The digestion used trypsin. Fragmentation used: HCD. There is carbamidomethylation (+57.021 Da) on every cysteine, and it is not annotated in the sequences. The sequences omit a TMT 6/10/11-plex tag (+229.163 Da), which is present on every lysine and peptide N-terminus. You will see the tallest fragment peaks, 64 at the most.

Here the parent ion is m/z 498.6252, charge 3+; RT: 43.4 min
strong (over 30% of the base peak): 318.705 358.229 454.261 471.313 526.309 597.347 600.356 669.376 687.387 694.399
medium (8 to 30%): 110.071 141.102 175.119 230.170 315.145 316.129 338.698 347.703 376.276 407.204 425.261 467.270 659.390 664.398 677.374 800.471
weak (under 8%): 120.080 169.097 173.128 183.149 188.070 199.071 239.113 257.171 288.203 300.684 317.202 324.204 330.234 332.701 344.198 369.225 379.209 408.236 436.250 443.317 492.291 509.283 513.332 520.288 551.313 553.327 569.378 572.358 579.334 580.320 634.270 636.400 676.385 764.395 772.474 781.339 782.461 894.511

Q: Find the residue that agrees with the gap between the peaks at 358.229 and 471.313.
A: The difference is 113.084, which corresponds to leucine or isoleucine (L/I), residue mass 113.084.

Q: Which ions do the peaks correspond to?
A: 175.119: y1, 288.203: y2, 425.261: y3, 526.309: y4, 597.347: y5, 694.399: y6, 347.703: y6 2+, 894.511: y8, 358.229: b1, 471.313: b2, 600.356: b3, 687.387: b4, 800.471: b5, 408.236: y3-NH3, 509.283: y4-NH3, 579.334: y5-H2O, 580.320: y5-NH3, 676.385: y6-H2O, 677.374: y6-NH3, 338.698: y6-H2O 2+, 669.376: b4-H2O, 782.461: b5-H2O, 330.234: a1, 443.317: a2, 572.358: a3, 659.390: a4, 772.474: a5, 141.102: int PA-CO, 169.097: int PA, 239.113: int TH, 407.204: int PATH, 520.288: int PATHI, 110.071: imm. H, 230.170: whole tag

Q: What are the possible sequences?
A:
* QLESLPATHIR (near certain, 99%)

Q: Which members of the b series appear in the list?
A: b1, b2, b3, b4 and b5.

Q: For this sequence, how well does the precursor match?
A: Expected m/z 498.6261; deviation -1.8 ppm.